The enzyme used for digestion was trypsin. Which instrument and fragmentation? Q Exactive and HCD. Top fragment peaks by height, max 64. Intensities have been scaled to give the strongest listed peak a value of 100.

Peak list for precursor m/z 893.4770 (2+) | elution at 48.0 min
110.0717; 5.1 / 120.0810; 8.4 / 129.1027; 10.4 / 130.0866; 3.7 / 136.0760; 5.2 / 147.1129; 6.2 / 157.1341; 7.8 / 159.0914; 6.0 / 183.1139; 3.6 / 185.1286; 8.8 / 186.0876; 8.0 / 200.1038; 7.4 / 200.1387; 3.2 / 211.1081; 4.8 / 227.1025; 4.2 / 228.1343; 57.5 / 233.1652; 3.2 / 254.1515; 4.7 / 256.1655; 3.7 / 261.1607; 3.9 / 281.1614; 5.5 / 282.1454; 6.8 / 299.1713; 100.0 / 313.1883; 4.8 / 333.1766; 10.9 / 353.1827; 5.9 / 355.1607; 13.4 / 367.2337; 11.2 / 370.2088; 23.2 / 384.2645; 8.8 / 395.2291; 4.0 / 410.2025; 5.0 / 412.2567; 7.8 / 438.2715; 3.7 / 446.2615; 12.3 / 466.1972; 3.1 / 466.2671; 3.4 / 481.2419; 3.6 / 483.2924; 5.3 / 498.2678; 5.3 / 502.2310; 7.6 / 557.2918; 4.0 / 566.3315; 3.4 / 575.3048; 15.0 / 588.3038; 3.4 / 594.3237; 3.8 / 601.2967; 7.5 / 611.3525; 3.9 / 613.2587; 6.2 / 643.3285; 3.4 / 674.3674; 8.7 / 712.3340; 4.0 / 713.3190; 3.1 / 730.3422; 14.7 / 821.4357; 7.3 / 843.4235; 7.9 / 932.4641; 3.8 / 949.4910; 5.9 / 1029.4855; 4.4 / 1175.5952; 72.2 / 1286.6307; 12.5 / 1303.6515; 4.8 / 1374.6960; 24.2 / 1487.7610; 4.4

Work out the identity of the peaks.
147.1129 -> y1, 333.1766 -> y3, 446.2615 -> y4, 575.3048 -> y5, 674.3674 -> y6, 821.4357 -> y7, 949.4910 -> y8, 1175.5952 -> y10, 588.3038 -> y10^2, 1303.6515 -> y11, 1374.6960 -> y12, 1487.7610 -> y13, 228.1343 -> b2, 299.1713 -> b3, 412.2567 -> b4, 483.2924 -> b5, 611.3525 -> b6, 129.1027 -> y1-H2O, 130.0866 -> y1-NH3, 557.2918 -> y5-H2O, 932.4641 -> y8-NH3, 1286.6307 -> y11-NH3, 643.3285 -> y11-H2O^2, 211.1081 -> b2-NH3, 281.1614 -> b3-H2O, 282.1454 -> b3-NH3, 395.2291 -> b4-NH3, 466.2671 -> b5-NH3, 594.3237 -> b6-NH3, 200.1387 -> a2, 157.1341 -> int. AI-CO, 185.1286 -> int. AI, 186.0876 -> int. NA, 200.1038 -> int. AQ, 227.1025 -> int. PE, 256.1655 -> int. AIA, 313.1883 -> int. IAQ, 355.1607 -> int. QPE, 370.2088 -> int. NAIA, 502.2310 -> int. PEQF, 601.2967 -> int. PEQFV, 730.3422 -> int. PEQFVE, 120.0810 -> F immonium

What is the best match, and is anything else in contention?
LNAIAQPEQFVEIGEK
Conf.: 0.99

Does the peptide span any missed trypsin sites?
No missed cleavages.

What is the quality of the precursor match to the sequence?
Computed m/z 893.4727, giving +4.8 ppm error.

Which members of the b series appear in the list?
b2, b3, b4, b5 and b6.